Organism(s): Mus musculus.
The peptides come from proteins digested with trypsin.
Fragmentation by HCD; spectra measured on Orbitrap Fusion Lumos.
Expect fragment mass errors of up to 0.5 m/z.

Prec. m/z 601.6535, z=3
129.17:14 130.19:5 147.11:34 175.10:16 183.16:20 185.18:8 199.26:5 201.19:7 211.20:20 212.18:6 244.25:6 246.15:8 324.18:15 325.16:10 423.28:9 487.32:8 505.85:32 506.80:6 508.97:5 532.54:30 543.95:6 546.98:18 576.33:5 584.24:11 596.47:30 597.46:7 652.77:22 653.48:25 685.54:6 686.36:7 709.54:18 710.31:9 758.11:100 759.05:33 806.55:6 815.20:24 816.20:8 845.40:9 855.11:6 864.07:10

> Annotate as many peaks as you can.
758.11 (y(13)++) | 147.11 (y(1)) | 505.85 (y(13)+++) | 596.47 (y(10)++) | 815.20 (y(14)++) | 652.77 (y(11)++) | 709.54 (y(12)++) | 546.98 (y(9)++) | 175.10 (b(2)) | 129.17 (y(1)-H2O) | 584.24 (a(6) or y(5)-H2O) | 423.28 (y(7)++) | 845.40 (y(7)) | 487.32 (y(4)) | 246.15 (y(2)) | 543.95 (y(14)+++) | 244.25 (y(4)++)

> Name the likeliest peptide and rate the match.
SSNPIIVSC(+57.02)GWDKLVK 99%